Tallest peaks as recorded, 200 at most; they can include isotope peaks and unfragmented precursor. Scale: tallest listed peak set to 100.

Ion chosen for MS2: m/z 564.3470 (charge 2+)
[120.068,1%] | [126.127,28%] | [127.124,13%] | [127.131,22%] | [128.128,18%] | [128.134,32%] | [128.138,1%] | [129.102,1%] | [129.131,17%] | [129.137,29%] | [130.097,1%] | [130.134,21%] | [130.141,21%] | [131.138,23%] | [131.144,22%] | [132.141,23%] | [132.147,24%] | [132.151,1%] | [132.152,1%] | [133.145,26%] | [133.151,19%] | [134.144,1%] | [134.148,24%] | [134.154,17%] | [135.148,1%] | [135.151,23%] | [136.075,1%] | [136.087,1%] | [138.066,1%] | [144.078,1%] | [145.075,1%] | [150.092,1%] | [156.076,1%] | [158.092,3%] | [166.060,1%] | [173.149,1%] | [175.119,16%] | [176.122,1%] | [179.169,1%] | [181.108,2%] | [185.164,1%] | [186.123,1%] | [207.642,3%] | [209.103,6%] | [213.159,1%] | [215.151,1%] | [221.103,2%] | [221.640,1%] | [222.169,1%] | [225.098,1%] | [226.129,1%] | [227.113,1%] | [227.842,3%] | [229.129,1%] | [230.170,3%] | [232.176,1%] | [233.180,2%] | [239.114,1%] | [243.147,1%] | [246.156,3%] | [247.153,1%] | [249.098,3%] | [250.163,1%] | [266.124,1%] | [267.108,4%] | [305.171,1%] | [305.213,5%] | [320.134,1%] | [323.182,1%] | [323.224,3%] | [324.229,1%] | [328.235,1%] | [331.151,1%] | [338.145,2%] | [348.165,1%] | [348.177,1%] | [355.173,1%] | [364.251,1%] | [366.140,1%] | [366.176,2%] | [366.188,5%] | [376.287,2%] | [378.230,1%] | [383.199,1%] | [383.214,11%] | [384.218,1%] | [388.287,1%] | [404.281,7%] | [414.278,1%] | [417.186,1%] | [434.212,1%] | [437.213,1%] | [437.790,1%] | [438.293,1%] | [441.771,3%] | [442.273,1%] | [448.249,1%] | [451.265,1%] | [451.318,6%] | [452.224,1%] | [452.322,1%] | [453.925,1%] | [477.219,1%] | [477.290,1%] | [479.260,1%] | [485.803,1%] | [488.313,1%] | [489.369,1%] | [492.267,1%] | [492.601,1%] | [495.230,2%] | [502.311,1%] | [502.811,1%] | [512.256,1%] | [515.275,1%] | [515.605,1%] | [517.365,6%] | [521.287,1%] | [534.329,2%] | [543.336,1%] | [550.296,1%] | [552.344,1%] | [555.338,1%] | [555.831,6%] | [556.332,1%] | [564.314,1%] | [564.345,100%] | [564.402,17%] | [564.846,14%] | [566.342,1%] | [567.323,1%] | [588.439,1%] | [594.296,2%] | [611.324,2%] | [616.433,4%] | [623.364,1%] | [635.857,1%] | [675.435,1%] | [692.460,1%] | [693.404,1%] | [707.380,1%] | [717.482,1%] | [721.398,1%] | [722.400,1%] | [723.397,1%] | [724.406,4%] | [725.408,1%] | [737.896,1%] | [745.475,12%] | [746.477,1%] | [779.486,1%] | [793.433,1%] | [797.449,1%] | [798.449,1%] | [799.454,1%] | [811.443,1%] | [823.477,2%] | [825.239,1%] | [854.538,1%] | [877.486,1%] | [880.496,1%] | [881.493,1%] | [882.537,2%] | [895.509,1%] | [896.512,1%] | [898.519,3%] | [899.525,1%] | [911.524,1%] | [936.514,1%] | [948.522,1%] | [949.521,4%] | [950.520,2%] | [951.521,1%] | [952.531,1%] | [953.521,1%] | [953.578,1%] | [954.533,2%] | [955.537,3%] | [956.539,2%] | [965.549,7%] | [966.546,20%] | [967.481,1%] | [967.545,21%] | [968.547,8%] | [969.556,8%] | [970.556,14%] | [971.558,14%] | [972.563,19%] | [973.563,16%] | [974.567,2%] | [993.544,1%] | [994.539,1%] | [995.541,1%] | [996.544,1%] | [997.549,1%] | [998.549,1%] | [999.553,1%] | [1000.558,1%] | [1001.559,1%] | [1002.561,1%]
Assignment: [TMTpro]-VIVEHAR [very high, 99%]
Modified residues: a TMTpro tag on the N-terminus | Elemental formula: C44[13C]7H87N13[15N]2O13 | Theoretical neutral mass: 1126.6783 Da | Mass error: +1.0 ppm | Explained intensity: 70% | Cleavages seen: 6 of 6 | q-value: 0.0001 | Precursor neutral mass: 1126.679 Da | Residues whose order the peaks leave open: none
Explained peaks: y1 (175.12), y2 (246.16), y3 (383.21), y4 (512.26), y5 (611.32), y6 (724.41), b1 (404.28), b2 (517.37), b3 (616.43), b4 (745.48), b5 (882.54), b5++ (441.77), b6 (953.58), b6++ (477.29), y1-NH3 (158.09), y2-NH3 (229.13), y3-NH3 (366.19), y4-NH3 (495.23), y5-NH3 (594.30), y6-NH3 (707.38), a1 (376.29), a2 (489.37), a3 (588.44), a4 (717.48), a5 (854.54), prec-H2O++ (555.34), prec-NH3++ (555.83), prec++ (564.35), internal-EHA-H2O (320.13), internal-EHA (338.15), internal-VEH-H2O (348.17), internal-VEH (366.18), internal-VEHA (437.21), internal-IVEH (479.26), whole tag (305.21), reporter (126.13), reporter (127.12), reporter (127.13), reporter (128.13), reporter (128.13), reporter (128.14), reporter (129.13), reporter (129.14), reporter (130.13), reporter (130.14), reporter (131.14), reporter (131.14), reporter (132.14), reporter (132.15), reporter (132.15), reporter (132.15), reporter (133.15), reporter (133.15), reporter (134.14), reporter (134.15), reporter (134.15), reporter (135.15), reporter (135.15), y1 isotope (176.12), y3 isotope (384.22), b5++ isotope (442.27), prec-NH3++ isotope (556.33), prec++ isotope (564.85), y6 isotope (725.41), b4 isotope (746.48)

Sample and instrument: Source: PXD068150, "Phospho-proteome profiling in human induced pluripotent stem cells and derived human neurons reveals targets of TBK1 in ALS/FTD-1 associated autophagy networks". The sample under study is from Homo sapiens. Conditions of this sample: method: TMTpro 18-plex, Orbitrap HCD MS2. Cleavage enzyme: trypsin. The fragmentation method was HCD.